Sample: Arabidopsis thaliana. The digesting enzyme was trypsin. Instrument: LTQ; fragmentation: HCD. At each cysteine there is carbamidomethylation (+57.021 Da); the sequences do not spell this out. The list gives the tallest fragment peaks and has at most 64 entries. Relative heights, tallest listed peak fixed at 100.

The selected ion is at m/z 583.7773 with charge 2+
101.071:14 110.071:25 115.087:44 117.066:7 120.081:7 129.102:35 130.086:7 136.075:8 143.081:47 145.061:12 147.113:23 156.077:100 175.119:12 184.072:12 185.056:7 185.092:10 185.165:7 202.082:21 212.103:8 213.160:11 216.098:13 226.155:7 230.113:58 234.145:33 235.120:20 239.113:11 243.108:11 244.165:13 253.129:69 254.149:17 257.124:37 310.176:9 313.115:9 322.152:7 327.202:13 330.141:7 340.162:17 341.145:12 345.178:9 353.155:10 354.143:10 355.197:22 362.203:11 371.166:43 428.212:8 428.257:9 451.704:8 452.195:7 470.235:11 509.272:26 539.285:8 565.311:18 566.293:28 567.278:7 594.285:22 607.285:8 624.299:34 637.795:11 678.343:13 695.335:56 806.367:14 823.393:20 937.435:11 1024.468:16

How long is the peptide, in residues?
Its length is 11 residues.

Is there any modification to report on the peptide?
No, none.

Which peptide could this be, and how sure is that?
AASNQADFQSK (0.99)

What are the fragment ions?
101.071 [immonium Q]; 115.087 [a2]; 120.081 [immonium F]; 129.102 [y1-H2O]; 130.086 [y1-NH3]; 143.081 [b2]; 147.113 [y1]; 212.103 [b3-H2O]; 230.113 [b3]; 234.145 [y2]; 330.141 [int. SNQ]; 345.178 [y3-NH3]; 362.203 [y3]; 509.272 [y4]; 624.299 [y5]; 695.335 [y6]; 806.367 [y7-NH3]; 823.393 [y7]; 937.435 [y8]; 1024.468 [y9]

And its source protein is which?
Serpin-ZX (At1g47710, Q9S7T8), residues 120 to 130 (shared; other genes: 3).